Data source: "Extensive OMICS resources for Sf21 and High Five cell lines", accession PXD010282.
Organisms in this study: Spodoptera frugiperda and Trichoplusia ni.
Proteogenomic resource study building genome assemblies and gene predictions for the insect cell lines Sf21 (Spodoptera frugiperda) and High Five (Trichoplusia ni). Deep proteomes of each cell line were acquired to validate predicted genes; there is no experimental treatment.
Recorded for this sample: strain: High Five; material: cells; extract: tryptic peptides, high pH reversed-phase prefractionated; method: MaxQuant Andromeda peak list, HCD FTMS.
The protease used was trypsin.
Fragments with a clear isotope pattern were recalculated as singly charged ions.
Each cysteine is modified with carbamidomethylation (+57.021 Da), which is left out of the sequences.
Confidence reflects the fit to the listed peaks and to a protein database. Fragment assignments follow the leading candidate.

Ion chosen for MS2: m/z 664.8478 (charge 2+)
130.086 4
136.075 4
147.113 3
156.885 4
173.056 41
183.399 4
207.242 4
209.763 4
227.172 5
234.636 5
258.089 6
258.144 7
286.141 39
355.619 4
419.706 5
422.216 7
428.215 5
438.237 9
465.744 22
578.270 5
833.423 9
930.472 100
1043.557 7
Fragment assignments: y8 (930.472), b3 (286.141), y8++ (465.744), y7 (833.423), a3 (258.144), y9 (1043.557)
Peptide call: TSPIPTETVPMR, probability 0.90
PTMs: none
Theoretical neutral mass: 1327.6806 Da
Explained intensity: 61%
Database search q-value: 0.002
Order not fixed by the main ion series: T1-P3, T6-R12